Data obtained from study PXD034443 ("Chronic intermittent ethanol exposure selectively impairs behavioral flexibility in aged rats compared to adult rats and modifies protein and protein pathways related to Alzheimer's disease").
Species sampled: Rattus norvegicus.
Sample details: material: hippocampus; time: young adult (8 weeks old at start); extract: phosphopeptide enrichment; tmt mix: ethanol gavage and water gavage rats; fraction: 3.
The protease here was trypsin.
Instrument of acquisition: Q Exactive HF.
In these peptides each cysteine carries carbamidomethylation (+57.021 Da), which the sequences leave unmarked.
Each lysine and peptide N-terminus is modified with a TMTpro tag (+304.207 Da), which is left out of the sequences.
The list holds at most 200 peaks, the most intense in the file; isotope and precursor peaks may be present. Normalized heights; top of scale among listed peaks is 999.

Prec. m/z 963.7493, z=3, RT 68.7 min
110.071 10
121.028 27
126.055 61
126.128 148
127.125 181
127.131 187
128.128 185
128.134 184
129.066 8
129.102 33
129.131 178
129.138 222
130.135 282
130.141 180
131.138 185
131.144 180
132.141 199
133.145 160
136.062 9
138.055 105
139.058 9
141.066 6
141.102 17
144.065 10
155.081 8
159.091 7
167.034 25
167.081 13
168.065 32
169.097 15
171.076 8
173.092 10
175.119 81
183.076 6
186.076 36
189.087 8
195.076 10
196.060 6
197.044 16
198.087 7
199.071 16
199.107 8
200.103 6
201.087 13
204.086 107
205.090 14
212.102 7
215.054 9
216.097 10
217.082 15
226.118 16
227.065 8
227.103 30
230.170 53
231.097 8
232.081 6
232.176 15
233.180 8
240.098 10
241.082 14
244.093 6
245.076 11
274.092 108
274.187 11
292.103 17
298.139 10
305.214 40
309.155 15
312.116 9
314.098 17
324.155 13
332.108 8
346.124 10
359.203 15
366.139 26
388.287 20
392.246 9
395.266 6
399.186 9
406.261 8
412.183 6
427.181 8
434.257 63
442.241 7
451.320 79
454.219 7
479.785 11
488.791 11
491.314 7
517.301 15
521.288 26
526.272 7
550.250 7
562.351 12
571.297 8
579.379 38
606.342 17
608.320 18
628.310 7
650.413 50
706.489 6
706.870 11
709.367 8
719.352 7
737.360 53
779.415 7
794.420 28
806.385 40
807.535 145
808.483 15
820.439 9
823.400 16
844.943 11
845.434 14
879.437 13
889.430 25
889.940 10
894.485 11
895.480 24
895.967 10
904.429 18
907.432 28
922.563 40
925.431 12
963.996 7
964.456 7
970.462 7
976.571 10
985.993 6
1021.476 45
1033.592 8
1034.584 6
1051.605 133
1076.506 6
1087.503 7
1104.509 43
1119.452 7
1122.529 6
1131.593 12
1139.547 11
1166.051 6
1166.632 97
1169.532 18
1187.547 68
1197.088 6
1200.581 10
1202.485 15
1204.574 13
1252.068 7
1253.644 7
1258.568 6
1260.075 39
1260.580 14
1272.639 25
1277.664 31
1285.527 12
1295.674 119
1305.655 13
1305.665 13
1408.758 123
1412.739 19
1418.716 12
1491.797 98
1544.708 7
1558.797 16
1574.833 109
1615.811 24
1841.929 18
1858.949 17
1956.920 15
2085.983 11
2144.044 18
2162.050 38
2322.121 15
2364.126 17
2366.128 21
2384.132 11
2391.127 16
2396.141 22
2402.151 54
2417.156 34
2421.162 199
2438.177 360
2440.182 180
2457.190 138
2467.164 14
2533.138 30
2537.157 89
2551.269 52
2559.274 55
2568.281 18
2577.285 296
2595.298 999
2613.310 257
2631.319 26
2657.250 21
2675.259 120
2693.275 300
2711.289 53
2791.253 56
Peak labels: reporter ion 130.135, reporter ion 129.138, reporter ion 132.141, reporter ion 127.131, reporter ion 128.128, reporter ion 131.138, reporter ion 128.134, reporter ion 127.125, reporter ion 131.144, reporter ion 130.141, reporter ion 129.131, reporter ion 133.145, reporter ion 126.128, y4 807.535, y6 1051.605, y9 1408.758, y8 1295.674, y10-98 1491.797, y7 1166.632, y1 175.119, b1 434.257, b4 737.360, b7-98 1021.476, y5 922.563, b5-98 806.385, tag ion 305.214, y8-18 1277.664, b6-98 907.432, b2 521.288, b3 608.320, y6-18^2 517.301, b8-98 1202.485, y2 274.187, y6-18 1033.592, a4 709.367, a1 406.261, b7 1119.452, b4-18 719.352, y4-18^2 395.266, y3 706.489
Proposed sequence: ESSES[Phospho]TNT[Phospho]T[Phospho]IEDEDTKVR
Probability: 0.75
Alternative assignments: ESSEST[Phospho]NT[Phospho]T[Phospho]IEDEDTKVR (0.25)
Source protein: Calcium/calmodulin-dependent protein kinase type II subunit alpha (Camk2a, P11275)
Taxon: Rattus norvegicus